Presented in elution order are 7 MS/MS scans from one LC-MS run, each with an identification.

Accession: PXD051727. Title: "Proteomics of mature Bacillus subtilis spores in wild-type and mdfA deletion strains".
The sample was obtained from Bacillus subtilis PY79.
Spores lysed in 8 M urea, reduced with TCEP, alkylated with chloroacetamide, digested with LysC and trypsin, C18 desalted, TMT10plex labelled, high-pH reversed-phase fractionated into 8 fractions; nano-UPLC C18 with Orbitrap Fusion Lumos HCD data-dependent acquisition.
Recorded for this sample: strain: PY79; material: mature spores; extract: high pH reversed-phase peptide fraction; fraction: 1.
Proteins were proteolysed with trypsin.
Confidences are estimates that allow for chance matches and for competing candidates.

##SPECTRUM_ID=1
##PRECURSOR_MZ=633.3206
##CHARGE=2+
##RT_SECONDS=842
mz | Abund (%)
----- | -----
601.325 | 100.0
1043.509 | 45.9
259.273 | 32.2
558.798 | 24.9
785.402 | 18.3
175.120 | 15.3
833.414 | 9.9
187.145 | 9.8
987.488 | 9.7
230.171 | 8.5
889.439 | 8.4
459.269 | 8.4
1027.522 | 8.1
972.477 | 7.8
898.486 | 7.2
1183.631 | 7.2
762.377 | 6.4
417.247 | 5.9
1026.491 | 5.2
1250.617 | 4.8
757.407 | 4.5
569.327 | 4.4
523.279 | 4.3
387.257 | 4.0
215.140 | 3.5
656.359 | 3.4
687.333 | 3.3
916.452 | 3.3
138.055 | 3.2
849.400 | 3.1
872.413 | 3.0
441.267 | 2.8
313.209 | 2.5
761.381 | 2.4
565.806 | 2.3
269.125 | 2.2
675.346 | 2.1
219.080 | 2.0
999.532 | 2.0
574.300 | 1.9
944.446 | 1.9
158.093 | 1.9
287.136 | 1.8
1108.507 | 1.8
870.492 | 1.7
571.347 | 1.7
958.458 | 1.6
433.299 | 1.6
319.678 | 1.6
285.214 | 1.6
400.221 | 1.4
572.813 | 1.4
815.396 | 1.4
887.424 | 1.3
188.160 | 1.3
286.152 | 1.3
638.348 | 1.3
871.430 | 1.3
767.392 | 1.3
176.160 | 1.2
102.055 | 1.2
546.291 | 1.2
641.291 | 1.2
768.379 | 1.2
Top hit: (tmt)-M(ox)QQSELER, probability 0.90
Precursor neutral mass: 1264.627 Da
Labelled peaks: imm. E (102.06), y1-NH3 (158.09), y1 (175.12), intact tag (230.17), y2-H2O (286.15), y2-NH3 (287.14), y3-NH3 (400.22), y3 (417.25), b2-CH4SO (441.27), y4 (546.29), b3-CH4SO (569.33), precursor-CH4SO++ (601.33), b4-CH4SO (656.36), y6 (761.38), b5-CH4SO (785.40), b5 (849.40), y7-H2O (871.43), y7-NH3 (872.41), y7 (889.44), b6-CH4SO (898.49), b7-CH4SO (1027.52)

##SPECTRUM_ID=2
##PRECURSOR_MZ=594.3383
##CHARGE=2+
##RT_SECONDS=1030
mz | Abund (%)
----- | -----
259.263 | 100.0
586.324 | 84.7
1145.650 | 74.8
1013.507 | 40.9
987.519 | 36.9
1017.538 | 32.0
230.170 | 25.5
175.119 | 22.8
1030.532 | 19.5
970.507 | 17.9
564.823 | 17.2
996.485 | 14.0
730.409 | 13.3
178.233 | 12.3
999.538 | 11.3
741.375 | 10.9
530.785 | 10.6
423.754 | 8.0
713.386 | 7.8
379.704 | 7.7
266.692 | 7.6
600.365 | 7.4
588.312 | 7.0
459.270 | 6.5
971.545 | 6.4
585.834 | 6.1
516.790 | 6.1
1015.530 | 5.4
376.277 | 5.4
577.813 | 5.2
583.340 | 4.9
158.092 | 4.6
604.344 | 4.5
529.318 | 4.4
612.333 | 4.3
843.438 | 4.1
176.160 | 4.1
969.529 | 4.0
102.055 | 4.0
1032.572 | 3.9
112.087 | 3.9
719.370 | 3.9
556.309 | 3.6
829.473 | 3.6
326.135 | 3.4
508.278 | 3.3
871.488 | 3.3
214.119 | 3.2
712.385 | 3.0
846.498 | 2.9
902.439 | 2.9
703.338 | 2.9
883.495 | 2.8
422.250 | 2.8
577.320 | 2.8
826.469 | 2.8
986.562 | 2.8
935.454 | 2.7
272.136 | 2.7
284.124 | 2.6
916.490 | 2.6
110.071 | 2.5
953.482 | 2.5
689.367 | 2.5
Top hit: (tmt)-VRDEIGNR, probability 0.90
Precursor neutral mass: 1186.662 Da
Labelled peaks: imm. E (102.06), imm. R-NH3 (112.09), y1-NH3 (158.09), y1 (175.12), intact tag (230.17), y2-NH3 (272.14), y4 (459.27), b3-NH3 (583.34), y5 (588.31), b3 (600.37), y6 (703.34), b4-NH3 (712.39)

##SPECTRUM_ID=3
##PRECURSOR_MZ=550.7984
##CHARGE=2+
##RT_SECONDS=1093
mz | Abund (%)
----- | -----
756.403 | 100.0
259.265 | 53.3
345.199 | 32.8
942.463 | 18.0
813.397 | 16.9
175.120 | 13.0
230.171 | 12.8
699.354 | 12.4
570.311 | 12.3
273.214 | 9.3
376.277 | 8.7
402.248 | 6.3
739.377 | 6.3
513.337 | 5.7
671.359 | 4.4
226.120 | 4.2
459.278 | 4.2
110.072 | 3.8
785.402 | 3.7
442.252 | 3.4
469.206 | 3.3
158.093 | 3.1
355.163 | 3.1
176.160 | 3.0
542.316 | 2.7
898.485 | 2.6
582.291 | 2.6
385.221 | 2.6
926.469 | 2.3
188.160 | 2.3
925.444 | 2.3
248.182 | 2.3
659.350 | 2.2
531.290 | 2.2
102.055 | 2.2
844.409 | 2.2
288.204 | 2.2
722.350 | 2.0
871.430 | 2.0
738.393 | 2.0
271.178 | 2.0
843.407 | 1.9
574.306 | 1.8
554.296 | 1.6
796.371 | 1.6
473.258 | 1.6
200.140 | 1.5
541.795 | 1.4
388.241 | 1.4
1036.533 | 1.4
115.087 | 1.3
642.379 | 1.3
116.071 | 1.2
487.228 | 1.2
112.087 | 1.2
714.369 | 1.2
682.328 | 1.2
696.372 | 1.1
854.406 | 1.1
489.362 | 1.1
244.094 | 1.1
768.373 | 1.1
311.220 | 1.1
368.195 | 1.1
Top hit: (tmt)-DPQENLR, probability 0.99
Precursor neutral mass: 1099.582 Da
Labelled peaks: imm. E (102.06), imm. R-NH3 (112.09), y1-NH3 (158.09), y1 (175.12), internal-PQ (226.12), intact tag (230.17), internal-EN (244.09), y2-NH3 (271.18), y2 (288.20), b1 (345.20), internal-PQE (355.16), y3-NH3 (385.22), y3 (402.25), b2 (442.25), internal-PQEN (469.21), y4 (531.29), precursor-H2O++ (541.80), a3 (542.32), b3 (570.31), internal-PQENL (582.29), y5 (659.35), a4 (671.36), b4-NH3 (682.33), b4 (699.35), y6-H2O (738.39), y6-NH3 (739.38), y6 (756.40), a5 (785.40), b5-NH3 (796.37), b5 (813.40)

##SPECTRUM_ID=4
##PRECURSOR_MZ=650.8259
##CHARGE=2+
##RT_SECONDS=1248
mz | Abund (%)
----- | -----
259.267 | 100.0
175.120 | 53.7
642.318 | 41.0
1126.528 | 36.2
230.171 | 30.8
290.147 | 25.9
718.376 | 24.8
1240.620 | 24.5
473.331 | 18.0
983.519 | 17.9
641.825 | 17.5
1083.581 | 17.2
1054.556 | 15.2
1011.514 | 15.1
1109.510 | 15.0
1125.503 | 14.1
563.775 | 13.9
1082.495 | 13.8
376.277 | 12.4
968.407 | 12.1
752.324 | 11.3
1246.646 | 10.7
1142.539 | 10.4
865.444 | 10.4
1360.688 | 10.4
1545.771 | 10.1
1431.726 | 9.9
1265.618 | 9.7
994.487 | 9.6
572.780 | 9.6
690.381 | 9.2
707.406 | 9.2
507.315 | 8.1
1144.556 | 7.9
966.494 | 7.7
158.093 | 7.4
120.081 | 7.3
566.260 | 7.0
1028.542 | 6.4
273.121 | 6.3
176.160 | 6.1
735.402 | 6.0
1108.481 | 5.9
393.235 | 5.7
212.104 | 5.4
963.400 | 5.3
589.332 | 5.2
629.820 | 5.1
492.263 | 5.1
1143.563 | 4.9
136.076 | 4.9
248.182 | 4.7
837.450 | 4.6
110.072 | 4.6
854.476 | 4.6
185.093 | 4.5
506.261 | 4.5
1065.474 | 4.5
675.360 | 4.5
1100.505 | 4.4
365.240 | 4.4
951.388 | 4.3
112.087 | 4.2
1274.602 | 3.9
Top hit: (tmt)-YRGEFEDR, probability 0.99
Precursor neutral mass: 1299.637 Da
Labelled peaks: imm. R-NH3 (112.09), imm. F (120.08), imm. Y (136.08), y1-NH3 (158.09), y1 (175.12), intact tag (230.17), y2-NH3 (273.12), y2 (290.15), a1 (365.24), b1 (393.24), b6++ (506.26), b7++ (563.78), y4 (566.26), b3-NH3 (589.33), precursor-H2O++ (641.83), precursor-NH3++ (642.32), a4 (707.41), b4-NH3 (718.38), b4 (735.40), y6 (752.32), b5-NH3 (865.44), a6 (983.52), b6-NH3 (994.49), b6 (1011.51), b7-NH3 (1109.51)

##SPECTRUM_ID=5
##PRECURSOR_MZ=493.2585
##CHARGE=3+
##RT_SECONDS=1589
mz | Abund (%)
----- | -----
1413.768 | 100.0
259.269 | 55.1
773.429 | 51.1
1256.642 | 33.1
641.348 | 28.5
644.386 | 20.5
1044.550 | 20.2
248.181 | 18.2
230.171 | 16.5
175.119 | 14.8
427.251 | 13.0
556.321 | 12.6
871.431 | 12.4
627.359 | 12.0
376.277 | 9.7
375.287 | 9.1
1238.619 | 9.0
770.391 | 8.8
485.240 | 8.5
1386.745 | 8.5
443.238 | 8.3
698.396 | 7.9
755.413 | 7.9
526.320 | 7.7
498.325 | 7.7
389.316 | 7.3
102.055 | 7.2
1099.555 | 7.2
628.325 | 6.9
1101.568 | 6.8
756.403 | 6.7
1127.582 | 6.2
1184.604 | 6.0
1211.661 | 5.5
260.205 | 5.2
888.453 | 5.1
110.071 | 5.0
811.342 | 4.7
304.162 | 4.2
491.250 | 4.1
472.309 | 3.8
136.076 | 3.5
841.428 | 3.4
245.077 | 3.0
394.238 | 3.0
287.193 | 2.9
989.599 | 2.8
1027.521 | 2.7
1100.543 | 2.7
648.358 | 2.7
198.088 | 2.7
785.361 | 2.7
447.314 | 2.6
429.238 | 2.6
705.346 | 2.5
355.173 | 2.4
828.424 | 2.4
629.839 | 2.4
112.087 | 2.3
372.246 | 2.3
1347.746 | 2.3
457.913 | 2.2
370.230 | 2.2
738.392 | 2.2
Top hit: (tmt)-GM(ox)GVDEALRER, probability 0.99
Precursor neutral mass: 1476.754 Da
Labelled peaks: imm. E (102.06), imm. R-NH3 (112.09), y1 (175.12), intact tag (230.17), b1 (287.19), y2 (304.16), b2-CH4SO (370.23), b3-CH4SO (427.25), y3-NH3 (443.24), b3 (491.25), b4-CH4SO (526.32), y4-NH3 (556.32), y5-NH3 (627.36), b5-CH4SO (641.35), y5 (644.39), b5 (705.35), y6-H2O (755.41), y6-NH3 (756.40), b6-CH4SO (770.39), y6 (773.43), b7-CH4SO (841.43), y7-NH3 (871.43), y7 (888.45), y9-NH3 (1027.52), y9 (1044.55), y10-CH4SO (1127.58)

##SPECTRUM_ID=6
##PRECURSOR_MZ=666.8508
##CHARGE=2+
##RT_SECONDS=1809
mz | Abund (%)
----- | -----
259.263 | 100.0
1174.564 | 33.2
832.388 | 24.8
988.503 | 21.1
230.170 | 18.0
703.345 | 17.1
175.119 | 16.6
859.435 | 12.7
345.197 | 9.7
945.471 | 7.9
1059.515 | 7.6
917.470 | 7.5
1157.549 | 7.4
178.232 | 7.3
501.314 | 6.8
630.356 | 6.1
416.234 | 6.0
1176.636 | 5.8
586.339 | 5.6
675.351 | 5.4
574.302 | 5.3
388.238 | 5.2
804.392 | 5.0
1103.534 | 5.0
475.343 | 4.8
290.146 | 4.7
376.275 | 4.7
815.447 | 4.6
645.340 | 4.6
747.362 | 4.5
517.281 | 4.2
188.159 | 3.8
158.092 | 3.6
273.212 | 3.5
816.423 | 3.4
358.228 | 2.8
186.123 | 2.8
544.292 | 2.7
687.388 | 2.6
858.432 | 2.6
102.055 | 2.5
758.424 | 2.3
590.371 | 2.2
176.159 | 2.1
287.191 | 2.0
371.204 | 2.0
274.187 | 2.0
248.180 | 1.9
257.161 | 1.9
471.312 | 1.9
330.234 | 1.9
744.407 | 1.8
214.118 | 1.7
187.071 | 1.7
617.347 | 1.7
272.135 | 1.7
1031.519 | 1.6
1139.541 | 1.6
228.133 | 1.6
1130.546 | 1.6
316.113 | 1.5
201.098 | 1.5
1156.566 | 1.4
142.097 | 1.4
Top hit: (tmt)-DATGEELNVR, probability 0.99
Precursor neutral mass: 1331.687 Da
Labelled peaks: imm. E (102.06), y1-NH3 (158.09), y1 (175.12), intact tag (230.17), y2-NH3 (257.16), y2 (274.19), internal-GEE (316.11), b1 (345.20), y3-NH3 (371.20), a2 (388.24), b2 (416.23), y4 (501.31), b3 (517.28), b4 (574.30), y5 (630.36), a5 (675.35), b5 (703.35), a6 (804.39), y7 (816.42), b6 (832.39), y8 (917.47), b7 (945.47), y9 (988.50), a8 (1031.52), b8 (1059.52)
Looks chimeric with: (tmt)-GEQTVDVK(tmt) (2+, m/z 667.39): y1 (376.28), y2 (475.34), b3 (544.29), y3 (590.37), b4 (645.34), b5 (744.41), b6 (859.44)

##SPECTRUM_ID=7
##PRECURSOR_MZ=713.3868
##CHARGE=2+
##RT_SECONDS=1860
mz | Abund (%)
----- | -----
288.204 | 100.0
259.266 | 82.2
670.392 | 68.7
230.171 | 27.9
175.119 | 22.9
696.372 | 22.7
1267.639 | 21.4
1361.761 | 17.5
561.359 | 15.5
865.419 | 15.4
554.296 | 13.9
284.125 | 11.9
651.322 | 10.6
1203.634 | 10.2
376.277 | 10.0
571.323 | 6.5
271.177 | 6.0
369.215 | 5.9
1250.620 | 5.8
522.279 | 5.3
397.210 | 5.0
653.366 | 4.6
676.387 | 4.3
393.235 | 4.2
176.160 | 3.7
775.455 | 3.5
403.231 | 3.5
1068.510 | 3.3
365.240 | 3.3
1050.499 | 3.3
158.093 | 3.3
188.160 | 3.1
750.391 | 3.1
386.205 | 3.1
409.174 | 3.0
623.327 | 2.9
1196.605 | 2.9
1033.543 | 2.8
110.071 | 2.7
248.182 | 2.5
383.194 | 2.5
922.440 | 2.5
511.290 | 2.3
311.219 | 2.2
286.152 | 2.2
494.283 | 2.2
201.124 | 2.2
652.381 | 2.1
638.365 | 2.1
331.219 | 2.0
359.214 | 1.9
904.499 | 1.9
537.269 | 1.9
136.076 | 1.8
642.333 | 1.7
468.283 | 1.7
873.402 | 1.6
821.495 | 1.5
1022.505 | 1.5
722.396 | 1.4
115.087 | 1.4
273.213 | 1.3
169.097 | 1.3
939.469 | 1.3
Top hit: (tmt)-YEEVDGQK(tmt), probability 0.99
Precursor neutral mass: 1424.759 Da
Labelled peaks: imm. Y (136.08), intact tag (230.17), a1 (365.24), y1 (376.28), b1 (393.24), a2 (494.28), b2 (522.28), y3 (561.36), a3 (623.33), b3 (651.32), y4 (676.39), a4 (722.40), b4 (750.39), y5 (775.46), b5 (865.42), y6 (904.50), b6 (922.44), a7 (1022.51), y7 (1033.54), b7 (1050.50)